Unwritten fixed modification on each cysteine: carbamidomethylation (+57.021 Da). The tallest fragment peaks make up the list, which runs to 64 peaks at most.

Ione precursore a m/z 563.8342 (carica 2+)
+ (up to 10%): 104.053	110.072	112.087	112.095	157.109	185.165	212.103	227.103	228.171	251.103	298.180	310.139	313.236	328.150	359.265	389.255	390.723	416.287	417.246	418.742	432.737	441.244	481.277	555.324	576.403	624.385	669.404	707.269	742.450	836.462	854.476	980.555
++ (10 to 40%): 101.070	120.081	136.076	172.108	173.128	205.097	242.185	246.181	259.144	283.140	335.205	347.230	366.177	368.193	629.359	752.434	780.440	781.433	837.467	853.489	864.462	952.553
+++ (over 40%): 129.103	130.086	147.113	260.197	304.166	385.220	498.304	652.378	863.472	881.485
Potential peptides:
#1 RIDIPGQTVK (firm)
Modifications: none
Chemical formula: C49H87N15O15
Calculated mass: 1125.6506 Da
Share of listed intensity explained: 64%
Cleavages seen: 7 of 9
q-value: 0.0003
From protein: Large ribosomal subunit protein bL9 (rplI, S6A8J5)
Stretches of unproven order: R1-D3
Assigned peaks:
b4	498.304
y1	147.113
b3	385.220
y1-H2O	129.103
b8	881.485
y1-NH3	130.086
b8-H2O	863.472
b6	652.378
a8	853.489
b7	780.440
y9-H2O	952.553
int PGQ	283.140
y2	246.181
imm Q	101.070
y6	629.359
b3-NH3	368.193
b8-NH3	864.462
y3	347.230
b8^2+	441.244
parent-NH3^2+	555.324
b4-NH3	481.277
b9	980.555
y7	742.450
b5^2+	298.180
a6	624.385
imm R-NH3	112.087
b8-NH3^2+	432.737
y2-H2O	228.171
b7^2+	390.723

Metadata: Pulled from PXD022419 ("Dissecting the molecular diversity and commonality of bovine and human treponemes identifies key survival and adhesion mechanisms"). Recorded for this sample: organism: Treponema pedis; material: cell pellet. Cleavage enzyme: trypsin. Instrument of acquisition: Q Exactive.